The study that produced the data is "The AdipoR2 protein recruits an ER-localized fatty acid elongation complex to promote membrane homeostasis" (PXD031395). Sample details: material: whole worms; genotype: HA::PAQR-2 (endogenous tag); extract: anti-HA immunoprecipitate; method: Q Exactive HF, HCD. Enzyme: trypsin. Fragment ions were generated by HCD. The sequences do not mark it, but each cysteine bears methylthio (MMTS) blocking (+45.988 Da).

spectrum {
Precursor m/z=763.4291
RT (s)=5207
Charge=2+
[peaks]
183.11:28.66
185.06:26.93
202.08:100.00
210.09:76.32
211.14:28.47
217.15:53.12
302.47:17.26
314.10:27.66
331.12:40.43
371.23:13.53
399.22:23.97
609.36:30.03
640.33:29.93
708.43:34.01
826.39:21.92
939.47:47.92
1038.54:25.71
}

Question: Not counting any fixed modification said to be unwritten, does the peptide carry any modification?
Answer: Nope.

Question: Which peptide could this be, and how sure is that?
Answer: SNEPLVADLVISAVV (0.99)

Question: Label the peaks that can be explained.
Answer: 185.06 [b2-NH3], 202.08 [b2], 211.14 [int. PL], 217.15 [y2], 314.10 [b3-NH3], 331.12 [b3], 371.23 [int. VISA], 399.22 [int. LVAD], 609.36 [int. PLVADL], 640.33 [b6], 826.39 [b8], 939.47 [b9], 1038.54 [b10]

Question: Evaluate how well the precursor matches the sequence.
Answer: theoretical_mz=763.4272; error=+2.4 ppm.